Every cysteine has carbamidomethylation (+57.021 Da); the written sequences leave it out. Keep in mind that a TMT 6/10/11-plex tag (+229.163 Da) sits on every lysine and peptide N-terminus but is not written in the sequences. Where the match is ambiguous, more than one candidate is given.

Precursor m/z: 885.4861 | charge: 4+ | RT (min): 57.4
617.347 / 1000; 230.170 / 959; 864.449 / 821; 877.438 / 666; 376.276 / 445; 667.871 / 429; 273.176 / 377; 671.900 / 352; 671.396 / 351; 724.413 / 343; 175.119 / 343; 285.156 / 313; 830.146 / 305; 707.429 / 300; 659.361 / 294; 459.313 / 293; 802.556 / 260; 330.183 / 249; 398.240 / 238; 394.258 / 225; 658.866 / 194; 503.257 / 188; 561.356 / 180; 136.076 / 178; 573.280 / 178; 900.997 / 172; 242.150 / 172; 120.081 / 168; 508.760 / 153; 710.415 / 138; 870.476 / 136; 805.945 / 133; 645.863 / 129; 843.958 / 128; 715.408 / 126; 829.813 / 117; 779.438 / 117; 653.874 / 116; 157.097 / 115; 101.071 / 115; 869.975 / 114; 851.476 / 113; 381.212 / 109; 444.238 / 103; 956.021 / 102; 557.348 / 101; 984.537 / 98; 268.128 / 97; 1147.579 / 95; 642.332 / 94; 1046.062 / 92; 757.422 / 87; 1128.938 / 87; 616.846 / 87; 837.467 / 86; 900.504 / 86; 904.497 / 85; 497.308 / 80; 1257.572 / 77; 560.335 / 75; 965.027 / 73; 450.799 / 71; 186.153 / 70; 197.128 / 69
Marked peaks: 101.071 immonium Q | 120.081 immonium F | 136.076 immonium Y | 230.170 cleaved tag | 376.276 y1 | 394.258 b3 2+ | 450.799 b4 2+ | 617.347 b6 2+ | 658.866 b7-H2O 2+ | 659.361 b7-NH3 2+ | 667.871 b7 2+ | 715.408 b8-H2O 2+ | 724.413 b8 2+ | 805.945 b9 2+ | 869.975 b10 2+ | 870.476 b10 2+ isotope | 900.997 y11 2+ | 956.021 y12-H2O 2+ | 965.027 y12 2+
Potential peptides:
- AKELW[+31.9898]DTLYQLETDKFEFGEK (possible, 40%)

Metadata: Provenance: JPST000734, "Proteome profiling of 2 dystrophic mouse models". Species of origin: Mus musculus. Sample details: strain: C57BL/6 background; material: tibialis anterior muscle; health: mixed: healthy and Duchenne muscular dystrophy models; multiplexed genotypes: wild type, mdx, mdx52 (3 mice each); fraction: IEF fraction 56. Proteolysis: trypsin. The instrument was Q Exactive, and the fragmentation method was HCD.